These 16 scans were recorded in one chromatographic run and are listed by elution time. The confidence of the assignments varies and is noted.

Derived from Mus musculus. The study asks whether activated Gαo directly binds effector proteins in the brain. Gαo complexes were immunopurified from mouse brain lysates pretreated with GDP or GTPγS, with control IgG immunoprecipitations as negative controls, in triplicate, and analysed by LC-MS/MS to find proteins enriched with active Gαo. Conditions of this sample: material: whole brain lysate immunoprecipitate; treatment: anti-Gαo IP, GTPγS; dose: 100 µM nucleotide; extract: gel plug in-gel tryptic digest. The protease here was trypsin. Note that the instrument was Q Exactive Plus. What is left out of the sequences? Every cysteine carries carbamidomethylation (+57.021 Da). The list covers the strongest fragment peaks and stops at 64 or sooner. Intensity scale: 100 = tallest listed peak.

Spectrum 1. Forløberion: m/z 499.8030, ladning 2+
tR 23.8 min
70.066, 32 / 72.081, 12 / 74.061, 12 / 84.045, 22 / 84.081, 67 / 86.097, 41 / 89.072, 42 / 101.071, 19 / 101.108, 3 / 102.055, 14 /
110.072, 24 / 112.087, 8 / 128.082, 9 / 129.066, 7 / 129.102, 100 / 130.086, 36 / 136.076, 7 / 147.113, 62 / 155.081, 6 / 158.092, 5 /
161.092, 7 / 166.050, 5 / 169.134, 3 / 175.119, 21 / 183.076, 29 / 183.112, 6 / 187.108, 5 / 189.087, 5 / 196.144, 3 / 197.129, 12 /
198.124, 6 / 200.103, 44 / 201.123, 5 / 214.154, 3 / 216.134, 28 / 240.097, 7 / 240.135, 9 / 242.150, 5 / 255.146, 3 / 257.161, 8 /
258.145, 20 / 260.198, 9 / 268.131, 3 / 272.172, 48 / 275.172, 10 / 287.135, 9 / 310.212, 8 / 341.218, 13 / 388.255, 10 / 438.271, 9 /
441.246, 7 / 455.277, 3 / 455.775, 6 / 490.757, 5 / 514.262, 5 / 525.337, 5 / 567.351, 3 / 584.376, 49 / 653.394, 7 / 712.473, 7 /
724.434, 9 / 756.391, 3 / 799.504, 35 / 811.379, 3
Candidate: AQSKPVLQK
Match confidence: 0.99
Fragment annotation:
70.066 → imm P
72.081 → imm V
84.045 → imm Q-NH3
84.081 → imm K-NH3
86.097 → imm L/I
101.071 → imm Q
101.108 → imm K
129.102 → y1-H2O
130.086 → y1-NH3
147.113 → y1
169.134 → int. PV-CO
183.076 → b2-NH3
197.129 → int. PV
198.124 → int. SK-H2O
200.103 → b2
214.154 → int. LQ-CO
216.134 → int. SK
242.150 → int. LQ
257.161 → y2-H2O
258.145 → y2-NH3
275.172 → y2
287.135 → b3
310.212 → int. PVL
341.218 → int. VLQ
388.255 → y3
438.271 → int. PVLQ
441.246 → int. QSKP
455.277 → y8-H2O++
455.775 → y8-NH3++
567.351 → y5-NH3
584.376 → y5
712.473 → y6
724.434 → b7
799.504 → y7

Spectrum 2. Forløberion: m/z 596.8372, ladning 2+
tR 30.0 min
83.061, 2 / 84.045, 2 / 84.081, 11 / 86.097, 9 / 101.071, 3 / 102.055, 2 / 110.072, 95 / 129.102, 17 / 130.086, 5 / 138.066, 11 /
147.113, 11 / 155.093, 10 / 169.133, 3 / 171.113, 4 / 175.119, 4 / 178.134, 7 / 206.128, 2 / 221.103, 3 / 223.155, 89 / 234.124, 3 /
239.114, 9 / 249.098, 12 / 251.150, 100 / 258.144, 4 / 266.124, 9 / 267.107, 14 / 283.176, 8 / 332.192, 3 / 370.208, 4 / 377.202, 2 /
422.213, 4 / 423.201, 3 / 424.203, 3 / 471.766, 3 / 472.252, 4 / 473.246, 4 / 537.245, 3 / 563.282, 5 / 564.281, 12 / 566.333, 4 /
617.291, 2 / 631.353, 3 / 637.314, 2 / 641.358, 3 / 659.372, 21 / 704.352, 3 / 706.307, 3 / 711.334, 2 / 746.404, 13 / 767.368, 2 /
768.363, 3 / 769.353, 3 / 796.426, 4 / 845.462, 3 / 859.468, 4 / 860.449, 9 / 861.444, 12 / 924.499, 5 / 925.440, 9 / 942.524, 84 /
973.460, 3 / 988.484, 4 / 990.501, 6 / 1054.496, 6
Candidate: HLPVSPGKTEK
Match confidence: 0.99
Fragment annotation:
84.045 → imm E-H2O
84.081 → imm K-NH3
86.097 → imm L/I
102.055 → imm E
110.072 → imm H
129.102 → y1-H2O
130.086 → y1-NH3
147.113 → y1
223.155 → a2
251.150 → b2
258.144 → y2-H2O
283.176 → int. PGK
370.208 → int. SPGK
377.202 → y3
471.766 → y9++
566.333 → int. PVSPGK
631.353 → b6
641.358 → y6-H2O
659.372 → y6
746.404 → y7
942.524 → y9

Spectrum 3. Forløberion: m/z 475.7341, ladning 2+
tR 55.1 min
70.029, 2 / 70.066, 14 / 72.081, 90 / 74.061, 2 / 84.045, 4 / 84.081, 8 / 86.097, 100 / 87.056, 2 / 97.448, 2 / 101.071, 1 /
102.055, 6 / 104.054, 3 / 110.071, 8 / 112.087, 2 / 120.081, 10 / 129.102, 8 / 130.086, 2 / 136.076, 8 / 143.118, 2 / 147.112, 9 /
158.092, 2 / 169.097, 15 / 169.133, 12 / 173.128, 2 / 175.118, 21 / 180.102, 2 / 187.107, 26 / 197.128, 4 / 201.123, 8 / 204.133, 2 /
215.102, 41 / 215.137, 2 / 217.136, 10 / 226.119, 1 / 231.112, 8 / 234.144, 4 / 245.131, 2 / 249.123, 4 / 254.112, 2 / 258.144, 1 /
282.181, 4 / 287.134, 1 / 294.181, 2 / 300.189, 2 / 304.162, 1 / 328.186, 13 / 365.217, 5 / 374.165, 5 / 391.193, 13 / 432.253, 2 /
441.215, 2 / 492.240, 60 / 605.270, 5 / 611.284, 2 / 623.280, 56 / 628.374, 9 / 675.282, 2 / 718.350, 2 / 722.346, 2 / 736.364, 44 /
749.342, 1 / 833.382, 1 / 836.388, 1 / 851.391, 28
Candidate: VDLMTSER
Match confidence: 0.99
Fragment annotation:
72.081 → imm V
74.061 → imm T
84.045 → imm E-H2O
86.097 → imm L/I
102.055 → imm E
104.054 → imm M
112.087 → imm R-NH3
158.092 → y1-NH3
175.118 → y1
187.107 → a2
215.102 → b2
217.136 → int. LM-CO
245.131 → int. LM
287.134 → y2-NH3
300.189 → a3
304.162 → y2
328.186 → b3
374.165 → y3-NH3
391.193 → y3
441.215 → b4-H2O
492.240 → y4
605.270 → y5-H2O
623.280 → y5
718.350 → y6-H2O
736.364 → y6
833.382 → y7-H2O
851.391 → y7

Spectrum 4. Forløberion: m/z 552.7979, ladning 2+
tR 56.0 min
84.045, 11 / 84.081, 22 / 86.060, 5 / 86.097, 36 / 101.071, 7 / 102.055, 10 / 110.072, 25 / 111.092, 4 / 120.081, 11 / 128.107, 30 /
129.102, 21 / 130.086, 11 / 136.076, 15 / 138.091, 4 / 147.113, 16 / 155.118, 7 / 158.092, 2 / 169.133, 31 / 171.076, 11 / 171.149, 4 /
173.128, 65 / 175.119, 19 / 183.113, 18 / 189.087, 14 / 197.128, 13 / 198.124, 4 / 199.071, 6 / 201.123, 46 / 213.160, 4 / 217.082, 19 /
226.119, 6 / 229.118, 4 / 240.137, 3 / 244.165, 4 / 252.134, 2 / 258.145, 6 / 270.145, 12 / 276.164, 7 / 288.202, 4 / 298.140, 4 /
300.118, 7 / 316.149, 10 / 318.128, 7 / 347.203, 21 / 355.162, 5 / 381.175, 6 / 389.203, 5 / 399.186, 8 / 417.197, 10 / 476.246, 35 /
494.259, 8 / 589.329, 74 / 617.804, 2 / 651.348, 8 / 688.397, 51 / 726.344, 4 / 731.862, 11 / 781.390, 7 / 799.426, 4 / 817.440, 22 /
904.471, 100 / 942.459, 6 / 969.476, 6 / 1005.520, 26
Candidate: VTSEVLEATR
Match confidence: 0.99
Fragment annotation:
84.045 → imm E-H2O
86.097 → imm L/I
102.055 → imm E
158.092 → y1-NH3
171.076 → int. TS-H2O
173.128 → a2
175.119 → y1
183.113 → b2-H2O
189.087 → int. TS
199.071 → int. SE-H2O
201.123 → b2
213.160 → int. VL
217.082 → int. SE
229.118 → int. EV
270.145 → b3-H2O
276.164 → y2
298.140 → int. SEV-H2O
300.118 → int. TSE-H2O
316.149 → int. SEV
318.128 → int. TSE
347.203 → y3
389.203 → a4
399.186 → b4-H2O
417.197 → b4
476.246 → y4
494.259 → y9-H2O++
589.329 → y5
688.397 → y6
799.426 → y7-H2O
817.440 → y7
904.471 → y8
1005.520 → y9

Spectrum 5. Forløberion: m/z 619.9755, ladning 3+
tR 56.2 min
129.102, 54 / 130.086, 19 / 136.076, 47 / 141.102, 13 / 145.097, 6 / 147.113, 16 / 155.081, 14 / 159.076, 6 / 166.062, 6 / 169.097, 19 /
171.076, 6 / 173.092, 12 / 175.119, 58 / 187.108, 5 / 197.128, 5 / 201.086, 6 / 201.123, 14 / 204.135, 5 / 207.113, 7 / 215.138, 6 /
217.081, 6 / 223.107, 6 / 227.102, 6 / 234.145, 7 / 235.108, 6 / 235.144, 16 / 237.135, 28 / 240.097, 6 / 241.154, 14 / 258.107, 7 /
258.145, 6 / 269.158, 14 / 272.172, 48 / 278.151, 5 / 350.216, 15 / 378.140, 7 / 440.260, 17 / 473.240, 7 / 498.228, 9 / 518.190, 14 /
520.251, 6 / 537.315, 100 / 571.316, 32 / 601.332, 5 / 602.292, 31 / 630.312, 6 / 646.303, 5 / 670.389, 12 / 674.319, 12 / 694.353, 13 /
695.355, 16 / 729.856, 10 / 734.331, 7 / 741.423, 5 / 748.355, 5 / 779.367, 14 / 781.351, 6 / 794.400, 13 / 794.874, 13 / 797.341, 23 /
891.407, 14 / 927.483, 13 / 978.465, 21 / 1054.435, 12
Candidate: AADPGPGSGAASDPAVPPPAR
Match confidence: 0.90
Fragment annotation:
175.119 → y1
240.097 → b3-H2O
258.107 → b3
269.158 → y5++
440.260 → y4
537.315 → y5
781.351 → b10
1054.435 → b13

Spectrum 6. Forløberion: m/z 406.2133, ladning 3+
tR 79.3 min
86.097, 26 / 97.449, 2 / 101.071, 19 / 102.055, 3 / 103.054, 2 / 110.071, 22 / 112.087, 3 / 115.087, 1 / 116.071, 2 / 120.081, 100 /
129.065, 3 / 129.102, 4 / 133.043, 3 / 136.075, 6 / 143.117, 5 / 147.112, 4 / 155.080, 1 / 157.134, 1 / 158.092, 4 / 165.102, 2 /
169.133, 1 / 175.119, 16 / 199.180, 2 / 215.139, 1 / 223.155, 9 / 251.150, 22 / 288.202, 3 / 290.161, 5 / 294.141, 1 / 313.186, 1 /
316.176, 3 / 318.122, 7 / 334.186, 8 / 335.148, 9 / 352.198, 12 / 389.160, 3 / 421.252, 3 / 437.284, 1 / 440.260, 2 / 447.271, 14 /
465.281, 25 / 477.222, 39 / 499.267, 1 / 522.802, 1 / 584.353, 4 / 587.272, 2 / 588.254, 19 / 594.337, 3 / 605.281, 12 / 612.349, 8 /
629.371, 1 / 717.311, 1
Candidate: HLTLFQAACR
Match confidence: 0.99
Fragment annotation:
86.097 → imm L/I
101.071 → imm Q
110.071 → imm H
112.087 → imm R-NH3
120.081 → imm F
133.043 → imm C(cam)
158.092 → y1-NH3
175.119 → y1
215.139 → int. LT
223.155 → a2
251.150 → b2
318.122 → y2-NH3
334.186 → b3-H2O
335.148 → y2
352.198 → b3
389.160 → y3-NH3
437.284 → a4
447.271 → b4-H2O
465.281 → b4
477.222 → y4
584.353 → a5
588.254 → y5-NH3
594.337 → b5-H2O
605.281 → y5
612.349 → b5

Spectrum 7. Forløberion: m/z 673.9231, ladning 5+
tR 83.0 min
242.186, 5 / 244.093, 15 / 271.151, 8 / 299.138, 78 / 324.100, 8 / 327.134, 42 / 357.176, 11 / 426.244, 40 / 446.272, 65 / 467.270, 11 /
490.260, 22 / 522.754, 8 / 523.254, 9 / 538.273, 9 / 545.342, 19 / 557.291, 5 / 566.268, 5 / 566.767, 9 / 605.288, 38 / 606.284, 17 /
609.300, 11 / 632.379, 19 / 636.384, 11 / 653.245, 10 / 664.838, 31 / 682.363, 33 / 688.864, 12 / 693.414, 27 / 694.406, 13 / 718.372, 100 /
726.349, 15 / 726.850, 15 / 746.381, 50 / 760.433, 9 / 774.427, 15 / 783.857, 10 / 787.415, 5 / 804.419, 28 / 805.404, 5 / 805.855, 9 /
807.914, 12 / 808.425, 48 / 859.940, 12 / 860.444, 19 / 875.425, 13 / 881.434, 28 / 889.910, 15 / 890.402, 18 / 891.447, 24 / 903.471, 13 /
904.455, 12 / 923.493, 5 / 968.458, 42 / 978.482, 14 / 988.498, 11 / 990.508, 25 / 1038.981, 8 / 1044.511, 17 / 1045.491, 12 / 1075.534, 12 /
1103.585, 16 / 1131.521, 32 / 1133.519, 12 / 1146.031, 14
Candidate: NRPVSQPTSFALHHAASCDVDPSSGDSVSLAR
Match confidence: 0.90
Fragment annotation:
271.151 → b2
446.272 → y4
467.270 → b4
538.273 → y11++
545.342 → y5
632.379 → y6
682.363 → b6
718.372 → b13++
804.419 → y8
891.447 → y9
978.482 → y10
1038.981 → b19++
1075.534 → y11
1146.031 → b21++
Looks chimeric with: TLYCDGPLPGPR/2 at m/z 673.33, with y4 426.244, y6 636.384, y8 808.425, y9 968.458, y10 1131.521

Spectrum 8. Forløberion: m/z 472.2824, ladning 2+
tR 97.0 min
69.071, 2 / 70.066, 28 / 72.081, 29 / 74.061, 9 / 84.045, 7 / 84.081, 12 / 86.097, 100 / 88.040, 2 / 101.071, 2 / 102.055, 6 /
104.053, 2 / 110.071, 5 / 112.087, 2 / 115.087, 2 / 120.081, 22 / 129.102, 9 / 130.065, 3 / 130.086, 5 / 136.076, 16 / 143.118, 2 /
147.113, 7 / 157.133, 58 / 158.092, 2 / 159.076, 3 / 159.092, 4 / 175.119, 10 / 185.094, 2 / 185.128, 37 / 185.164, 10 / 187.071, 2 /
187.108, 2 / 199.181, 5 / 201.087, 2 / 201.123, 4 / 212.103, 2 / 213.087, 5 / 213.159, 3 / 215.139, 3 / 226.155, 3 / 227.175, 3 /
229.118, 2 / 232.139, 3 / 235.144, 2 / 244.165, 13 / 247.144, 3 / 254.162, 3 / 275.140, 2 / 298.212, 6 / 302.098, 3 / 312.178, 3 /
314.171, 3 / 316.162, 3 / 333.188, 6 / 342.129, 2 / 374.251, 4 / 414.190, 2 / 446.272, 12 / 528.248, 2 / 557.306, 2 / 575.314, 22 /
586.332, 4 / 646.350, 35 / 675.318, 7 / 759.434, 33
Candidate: AILAELTGR
Match confidence: 0.99
Fragment annotation:
74.061 → imm T
84.045 → imm E-H2O
86.097 → imm L/I
102.055 → imm E
112.087 → imm R-NH3
157.133 → a2
158.092 → y1-NH3
159.076 → int. TG
175.119 → y1
185.128 → b2
199.181 → int. IL-CO
201.087 → int. AE
215.139 → int. LT
227.175 → int. IL
232.139 → y2
298.212 → b3
314.171 → int. LAE
316.162 → y3-NH3
333.188 → y3
446.272 → y4
557.306 → y5-H2O
575.314 → y5
646.350 → y6
759.434 → y7

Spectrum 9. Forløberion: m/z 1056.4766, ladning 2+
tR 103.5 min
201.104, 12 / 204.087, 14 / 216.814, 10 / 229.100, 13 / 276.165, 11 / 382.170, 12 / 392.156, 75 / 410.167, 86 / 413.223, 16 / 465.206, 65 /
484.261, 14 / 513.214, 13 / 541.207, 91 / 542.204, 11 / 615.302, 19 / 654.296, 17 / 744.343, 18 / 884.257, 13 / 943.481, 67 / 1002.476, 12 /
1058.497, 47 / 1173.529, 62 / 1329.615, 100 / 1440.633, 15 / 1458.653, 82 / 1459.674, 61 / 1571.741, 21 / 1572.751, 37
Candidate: [Gln->pyro-Glu]-QGGSPMIEGVDDAKEMAHTR
Match confidence: 0.99
Fragment annotation:
201.104 → int. PM-CO
229.100 → int. PM
276.165 → y2
382.170 → a5
392.156 → b5-H2O
410.167 → b5
413.223 → y3
484.261 → y4
513.214 → a6
541.207 → b6
615.302 → y5
654.296 → b7
744.343 → y6
943.481 → y8
1058.497 → y9
1173.529 → y10
1329.615 → y12
1440.633 → y13-H2O
1458.653 → y13
1571.741 → y14
1572.751 → y14 13C

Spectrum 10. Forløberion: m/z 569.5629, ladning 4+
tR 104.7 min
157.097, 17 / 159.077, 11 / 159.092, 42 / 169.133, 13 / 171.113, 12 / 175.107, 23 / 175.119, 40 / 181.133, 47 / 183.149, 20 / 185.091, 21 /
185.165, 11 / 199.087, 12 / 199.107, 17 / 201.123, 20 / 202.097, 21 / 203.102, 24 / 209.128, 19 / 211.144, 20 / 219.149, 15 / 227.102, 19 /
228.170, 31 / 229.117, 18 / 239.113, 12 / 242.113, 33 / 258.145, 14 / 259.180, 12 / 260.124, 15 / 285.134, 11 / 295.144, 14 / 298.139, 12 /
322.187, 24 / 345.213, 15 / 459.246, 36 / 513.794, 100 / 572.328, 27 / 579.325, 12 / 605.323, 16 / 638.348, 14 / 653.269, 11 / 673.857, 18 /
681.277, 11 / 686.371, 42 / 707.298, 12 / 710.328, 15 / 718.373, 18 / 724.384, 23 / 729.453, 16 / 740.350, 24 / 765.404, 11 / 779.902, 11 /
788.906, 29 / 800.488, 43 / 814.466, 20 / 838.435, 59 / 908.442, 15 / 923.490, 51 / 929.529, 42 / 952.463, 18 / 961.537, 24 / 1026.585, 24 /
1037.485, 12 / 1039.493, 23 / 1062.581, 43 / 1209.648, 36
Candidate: VKTTGIVETHFTFKNLHFR
Match confidence: 0.99
Fragment annotation:
175.119 → y1
211.144 → b2-NH3
228.170 → b2
242.113 → int. TTG-H2O
260.124 → int. TTG
322.187 → y2
459.246 → y3
572.328 → y4
605.323 → y9++
673.857 → y10++
686.371 → y5
724.384 → y11++
779.902 → y12-H2O++
788.906 → y12++
814.466 → y6
838.435 → y13++
923.490 → y15++
929.529 → b9
961.537 → y7
1062.581 → y8
1209.648 → y9

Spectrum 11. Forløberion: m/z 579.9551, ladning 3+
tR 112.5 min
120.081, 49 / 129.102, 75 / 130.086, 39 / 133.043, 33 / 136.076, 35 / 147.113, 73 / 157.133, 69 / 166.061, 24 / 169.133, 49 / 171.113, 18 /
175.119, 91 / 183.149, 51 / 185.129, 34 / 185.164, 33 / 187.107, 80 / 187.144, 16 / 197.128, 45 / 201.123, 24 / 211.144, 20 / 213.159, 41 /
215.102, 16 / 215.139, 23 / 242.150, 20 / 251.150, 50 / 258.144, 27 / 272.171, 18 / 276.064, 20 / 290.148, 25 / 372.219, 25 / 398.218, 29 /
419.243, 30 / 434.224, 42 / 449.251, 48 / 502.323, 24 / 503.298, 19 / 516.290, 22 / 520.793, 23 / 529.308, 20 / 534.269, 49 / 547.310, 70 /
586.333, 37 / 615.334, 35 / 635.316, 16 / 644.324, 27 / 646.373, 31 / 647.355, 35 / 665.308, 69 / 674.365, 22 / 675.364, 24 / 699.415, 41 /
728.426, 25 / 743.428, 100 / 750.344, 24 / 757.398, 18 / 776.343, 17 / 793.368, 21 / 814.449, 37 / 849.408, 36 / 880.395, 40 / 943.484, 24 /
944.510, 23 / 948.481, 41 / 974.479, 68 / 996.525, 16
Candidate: DKEVTALTSQMDMLR
Match confidence: 0.99
Fragment annotation:
175.119 → y1
419.243 → y3
534.269 → y4
644.324 → b6
665.308 → y5
776.343 → y6-NH3
793.368 → y6
880.395 → y7

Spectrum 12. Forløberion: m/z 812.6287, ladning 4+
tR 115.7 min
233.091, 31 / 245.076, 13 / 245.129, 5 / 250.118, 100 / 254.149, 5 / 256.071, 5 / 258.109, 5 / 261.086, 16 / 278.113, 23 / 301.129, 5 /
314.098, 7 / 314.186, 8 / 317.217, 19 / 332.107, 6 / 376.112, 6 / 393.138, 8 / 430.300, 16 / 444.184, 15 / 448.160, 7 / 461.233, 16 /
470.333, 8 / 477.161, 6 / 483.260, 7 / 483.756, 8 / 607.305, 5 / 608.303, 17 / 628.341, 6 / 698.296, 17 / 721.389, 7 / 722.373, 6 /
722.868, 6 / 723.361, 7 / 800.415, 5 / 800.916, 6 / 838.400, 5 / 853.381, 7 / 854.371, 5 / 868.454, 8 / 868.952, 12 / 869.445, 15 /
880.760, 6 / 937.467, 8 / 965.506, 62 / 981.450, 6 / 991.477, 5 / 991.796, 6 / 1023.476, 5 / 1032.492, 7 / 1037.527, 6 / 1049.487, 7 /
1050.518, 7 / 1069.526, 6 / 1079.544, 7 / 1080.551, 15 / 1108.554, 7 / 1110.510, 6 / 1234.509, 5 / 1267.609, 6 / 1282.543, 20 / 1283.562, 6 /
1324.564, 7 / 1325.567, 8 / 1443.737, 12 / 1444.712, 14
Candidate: NYDESFFEDQVHHRPPASEYTMHLGLK
Match confidence: 0.90
Fragment annotation:
250.118 → a2
261.086 → b2-NH3
278.113 → b2
314.098 → int. DES-H2O
317.217 → y3
332.107 → int. DES
376.112 → b3-NH3
393.138 → b3
430.300 → y4
722.373 → y13++
722.868 → y13++ 13C
800.415 → y14++
800.916 → y14++ 13C
868.952 → y15++
937.467 → y16++
1108.554 → y19++
1443.737 → y13

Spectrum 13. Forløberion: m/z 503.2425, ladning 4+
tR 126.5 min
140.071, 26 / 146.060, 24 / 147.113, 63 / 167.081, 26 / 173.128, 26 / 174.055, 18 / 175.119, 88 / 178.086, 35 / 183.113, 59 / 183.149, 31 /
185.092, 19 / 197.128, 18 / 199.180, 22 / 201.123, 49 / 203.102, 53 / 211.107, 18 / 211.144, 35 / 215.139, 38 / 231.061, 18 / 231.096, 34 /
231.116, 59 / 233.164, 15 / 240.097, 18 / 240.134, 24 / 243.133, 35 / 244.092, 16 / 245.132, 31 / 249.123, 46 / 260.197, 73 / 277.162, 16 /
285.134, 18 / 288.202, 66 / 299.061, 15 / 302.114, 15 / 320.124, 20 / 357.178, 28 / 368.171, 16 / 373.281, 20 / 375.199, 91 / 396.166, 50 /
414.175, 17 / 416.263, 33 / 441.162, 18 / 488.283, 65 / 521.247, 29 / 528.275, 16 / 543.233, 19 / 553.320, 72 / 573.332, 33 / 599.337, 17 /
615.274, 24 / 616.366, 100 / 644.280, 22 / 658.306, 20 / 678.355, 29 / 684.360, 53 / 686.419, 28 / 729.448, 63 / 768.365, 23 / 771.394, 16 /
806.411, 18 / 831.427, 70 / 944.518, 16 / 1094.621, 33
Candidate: EFHFTSSTEIFMHQLR
Match confidence: 0.99
Fragment annotation:
175.119 → y1
249.123 → a2
277.162 → y4++
288.202 → y2
396.166 → b3-H2O
414.175 → b3
416.263 → y3
528.275 → y8-H2O++
543.233 → b4-H2O
553.320 → y4
644.280 → b5-H2O
684.360 → y5
831.427 → y6
944.518 → y7

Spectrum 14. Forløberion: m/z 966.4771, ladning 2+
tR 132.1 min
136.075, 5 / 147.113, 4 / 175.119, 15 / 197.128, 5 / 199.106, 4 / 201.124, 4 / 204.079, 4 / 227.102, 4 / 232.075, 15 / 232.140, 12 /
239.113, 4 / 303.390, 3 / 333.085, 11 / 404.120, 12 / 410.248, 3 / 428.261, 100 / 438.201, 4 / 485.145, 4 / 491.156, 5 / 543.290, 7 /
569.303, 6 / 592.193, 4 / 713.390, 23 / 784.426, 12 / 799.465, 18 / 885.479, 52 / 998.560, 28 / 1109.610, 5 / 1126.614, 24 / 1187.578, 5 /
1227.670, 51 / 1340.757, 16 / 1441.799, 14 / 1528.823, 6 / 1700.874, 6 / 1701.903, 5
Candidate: ACGDSTLTQITAGLDPVGR
Match confidence: 0.99
Fragment annotation:
175.119 → y1
197.128 → int. PV
204.079 → a2
232.075 → b2
232.140 → y2
333.085 → int. CGD
404.120 → b4
410.248 → y4-H2O
428.261 → y4
491.156 → b5
543.290 → y5
592.193 → b6
713.390 → y7
784.426 → y8
885.479 → y9
998.560 → y10
1109.610 → y11-NH3
1126.614 → y11
1227.670 → y12
1340.757 → y13
1441.799 → y14
1528.823 → y15
1700.874 → y17

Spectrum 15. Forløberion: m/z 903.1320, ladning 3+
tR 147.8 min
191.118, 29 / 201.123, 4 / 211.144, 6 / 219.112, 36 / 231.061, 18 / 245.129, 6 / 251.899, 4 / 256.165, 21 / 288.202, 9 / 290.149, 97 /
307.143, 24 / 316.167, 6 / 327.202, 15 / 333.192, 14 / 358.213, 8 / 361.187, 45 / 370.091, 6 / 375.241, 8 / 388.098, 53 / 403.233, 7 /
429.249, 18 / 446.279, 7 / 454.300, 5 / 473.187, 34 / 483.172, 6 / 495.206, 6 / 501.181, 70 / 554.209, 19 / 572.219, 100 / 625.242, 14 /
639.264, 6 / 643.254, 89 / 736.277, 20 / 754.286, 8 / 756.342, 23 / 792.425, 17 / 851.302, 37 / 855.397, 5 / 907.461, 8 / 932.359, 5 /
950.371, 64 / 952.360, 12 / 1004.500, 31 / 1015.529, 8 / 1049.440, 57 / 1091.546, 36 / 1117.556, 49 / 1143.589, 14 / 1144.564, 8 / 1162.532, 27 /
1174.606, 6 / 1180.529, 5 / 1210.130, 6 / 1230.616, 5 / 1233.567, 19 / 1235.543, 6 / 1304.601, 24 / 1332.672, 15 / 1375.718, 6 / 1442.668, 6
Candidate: AFAALPSSRPVYDIQSPDFVEELR
Match confidence: 0.90
Fragment annotation:
191.118 → a2
219.112 → b2
256.165 → int. AAL
288.202 → y2
290.149 → b3
333.192 → a4
361.187 → b4
403.233 → int. FAAL
792.425 → y6
1004.500 → y8
1117.556 → y19++
1332.672 → y11

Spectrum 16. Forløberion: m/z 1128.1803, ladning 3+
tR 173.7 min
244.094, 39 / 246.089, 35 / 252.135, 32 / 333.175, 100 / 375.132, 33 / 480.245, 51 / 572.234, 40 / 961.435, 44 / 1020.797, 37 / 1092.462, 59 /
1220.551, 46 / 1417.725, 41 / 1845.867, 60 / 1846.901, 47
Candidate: NPTDAYLDAMMNEAPGPINFTM[Oxidation]FLTMFGEK
Match confidence: 0.40
Could also be: NPTDAYLDAMMNEAPGPINFTMFLTM[Oxidation]FGEK (0.15); another sequence or form (0.45)
The fragments leave the site open.
Fragment annotation for the leading candidate:
244.094 → int. NE
246.089 → int. MN
252.135 → int. PGP
333.175 → y3
375.132 → int. MNE
480.245 → y4
961.435 → b9
1092.462 → b10
1220.551 → y10
1845.867 → y16